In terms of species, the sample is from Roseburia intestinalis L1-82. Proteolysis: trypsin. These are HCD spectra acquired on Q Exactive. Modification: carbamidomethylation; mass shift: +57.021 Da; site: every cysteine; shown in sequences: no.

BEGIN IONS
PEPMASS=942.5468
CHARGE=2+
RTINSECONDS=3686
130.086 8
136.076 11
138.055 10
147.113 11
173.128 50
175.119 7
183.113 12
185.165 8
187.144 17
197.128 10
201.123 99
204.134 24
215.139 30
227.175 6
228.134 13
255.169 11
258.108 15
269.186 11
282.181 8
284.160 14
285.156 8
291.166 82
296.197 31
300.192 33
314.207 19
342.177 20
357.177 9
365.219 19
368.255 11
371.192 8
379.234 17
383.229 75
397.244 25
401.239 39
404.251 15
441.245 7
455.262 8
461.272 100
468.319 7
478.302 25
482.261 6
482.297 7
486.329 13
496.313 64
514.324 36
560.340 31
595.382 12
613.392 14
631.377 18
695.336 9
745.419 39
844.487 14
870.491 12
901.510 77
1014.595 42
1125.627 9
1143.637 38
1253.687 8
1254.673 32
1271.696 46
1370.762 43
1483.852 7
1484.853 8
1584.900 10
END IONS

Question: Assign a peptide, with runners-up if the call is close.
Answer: {"SLVTLVQELGVNAVGISGK": 0.99}

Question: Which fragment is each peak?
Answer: y5 = 461.272; b2 = 201.123; y3 = 291.166; y10 = 901.510; b4-H2O = 383.229; b5-H2O = 496.313; a2 = 173.128; y13 = 1271.696; y14 = 1370.762; y11 = 1014.595; b4 = 401.239; y8 = 745.419; y12 = 1143.637; b5 = 514.324; b3 = 300.192; y13-NH3 = 1254.673; int. LVT-H2O = 296.197; y6 = 560.340; int. TL = 215.139; y2 = 204.134; int. GVNA = 342.177; int. LVT = 314.207; y7 = 631.377; int. TL-CO = 187.144; int. QE = 258.108; y4 = 404.251; y9 = 844.487; b6 = 613.392; int. VQ = 228.134; a5 = 486.329; b6-H2O = 595.382; b2-H2O = 183.113; b8 = 870.491; y1 = 147.113; int. TL-H2O = 197.128; y16 = 1584.900; y12-H2O = 1125.627; int. VQE = 357.177; b3-H2O = 282.181; int. QEL = 371.192; y15 isotope = 1484.853; int. VNA = 285.156; y1-NH3 = 130.086; y15 = 1483.852

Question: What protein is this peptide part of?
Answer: Acetylglutamate kinase (argB, C7GEI0), residues 111 to 129.

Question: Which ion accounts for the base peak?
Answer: Identity of m/z 461.272: y5 - the last 5 residues (GISGK), charge 1+.

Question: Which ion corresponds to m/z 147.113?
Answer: For m/z 147.113, the assignment is y1: the last residue (K), charge 1+.